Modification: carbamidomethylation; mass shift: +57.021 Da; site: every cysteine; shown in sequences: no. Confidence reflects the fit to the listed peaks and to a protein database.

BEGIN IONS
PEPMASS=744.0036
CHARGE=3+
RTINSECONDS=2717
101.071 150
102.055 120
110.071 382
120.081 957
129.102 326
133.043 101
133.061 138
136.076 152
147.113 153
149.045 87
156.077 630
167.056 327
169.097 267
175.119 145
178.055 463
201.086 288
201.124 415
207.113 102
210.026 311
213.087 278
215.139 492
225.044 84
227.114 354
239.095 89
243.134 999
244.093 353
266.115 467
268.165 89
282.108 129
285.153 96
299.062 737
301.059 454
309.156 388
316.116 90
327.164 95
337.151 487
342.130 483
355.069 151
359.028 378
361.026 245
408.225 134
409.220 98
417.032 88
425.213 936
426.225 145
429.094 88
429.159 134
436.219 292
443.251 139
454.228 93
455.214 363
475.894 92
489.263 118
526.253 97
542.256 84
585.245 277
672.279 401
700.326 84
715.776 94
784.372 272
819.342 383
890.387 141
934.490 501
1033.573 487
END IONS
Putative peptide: IEISPDELAEDQAFSCPTAH
ID confidence: 0.99
Modifications: only the fixed ones
Precursor mass error: -0.3 ppm
Share of listed intensity explained: 44%
From protein: Cilia- and flagella-associated protein 65 (CFAP65, Q6ZU64)
Observed mass: 2228.989 Da
Fragment annotation: 156.08 y1, 227.11 y2, 425.21 y4, 585.25 y5, 672.28 y6, 819.34 y7, 890.39 y8, 243.13 b2, 443.25 b4, 784.37 b7, 215.14 a2, 316.12 internal-AED, 342.13 internal-PDE, 429.16 internal-SPDE, 455.21 internal-PDEL, 526.25 internal-PDELA, 101.07 imm. Q, 102.06 imm. E, 110.07 imm. H, 120.08 imm. F, 133.04 imm. C(cam)

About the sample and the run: Species sampled: Homo sapiens. Experimental condition: material: ejaculated spermatozoa. Fragmented by HCD.